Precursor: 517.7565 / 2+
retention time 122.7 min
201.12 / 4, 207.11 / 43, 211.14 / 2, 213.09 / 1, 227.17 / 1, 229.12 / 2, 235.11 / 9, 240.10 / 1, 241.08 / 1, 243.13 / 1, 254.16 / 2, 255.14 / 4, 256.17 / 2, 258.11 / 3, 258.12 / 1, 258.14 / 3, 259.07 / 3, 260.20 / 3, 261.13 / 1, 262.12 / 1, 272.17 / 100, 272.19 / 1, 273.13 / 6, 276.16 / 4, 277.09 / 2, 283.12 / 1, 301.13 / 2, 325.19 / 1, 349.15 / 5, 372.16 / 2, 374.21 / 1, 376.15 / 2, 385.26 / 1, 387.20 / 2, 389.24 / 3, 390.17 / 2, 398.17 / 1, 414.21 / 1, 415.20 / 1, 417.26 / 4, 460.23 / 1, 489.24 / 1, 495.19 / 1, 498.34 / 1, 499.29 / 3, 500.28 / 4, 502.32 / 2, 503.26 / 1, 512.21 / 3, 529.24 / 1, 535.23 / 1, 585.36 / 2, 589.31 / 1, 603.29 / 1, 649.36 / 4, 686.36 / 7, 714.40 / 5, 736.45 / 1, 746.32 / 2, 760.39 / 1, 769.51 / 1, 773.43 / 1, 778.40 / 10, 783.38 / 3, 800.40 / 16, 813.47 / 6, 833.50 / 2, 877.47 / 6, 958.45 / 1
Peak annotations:
- y2 +PR, 272.17
- y3 +D, 387.20
- y4 +L, 500.28
- y5 +W, 686.36
- y6 +N, 800.40
- b2 +SF, 235.11
- b3 +N, 349.15
- b4 +W, 535.23
- y2-H2O, 254.16
- y2-NH3, 255.14
- y6-NH3, 783.38
- b6-NH3, 746.32
- a2, 207.11
- internal-LD-CO, 201.12
- internal-DP, 213.09
- internal-LD, 229.12
- internal-FN, 262.12
- internal-NW-CO, 273.13
- internal-NW, 301.13
- internal-NWL, 414.21
- internal-WLD, 415.20
- internal-NWLD, 529.24
Top candidate: SFNWLDPR
How sure: 0.98
Modifications: none
Monoisotopic mass: 1033.4981 Da
Precursor neutral mass: 1033.498 Da
Stretches of unproven order: S1-F2, P7-R8

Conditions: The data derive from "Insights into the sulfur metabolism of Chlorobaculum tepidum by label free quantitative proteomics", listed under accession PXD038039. The sample was sourced from Chlorobaculum tepidum TLS. Label-free proteomics of the green sulfur bacterium Chlorobaculum tepidum at different metabolic states: sulfur production (10 h), start (20 h) and end (40 h) of sulfur consumption after incubation. Whole cell lysates and purified extracellular sulfur globules were analysed. Sample details: material: whole cell lysate; time: 40 hours post incubation. Proteins were proteolysed with trypsin. The experiment used HCD for fragmentation.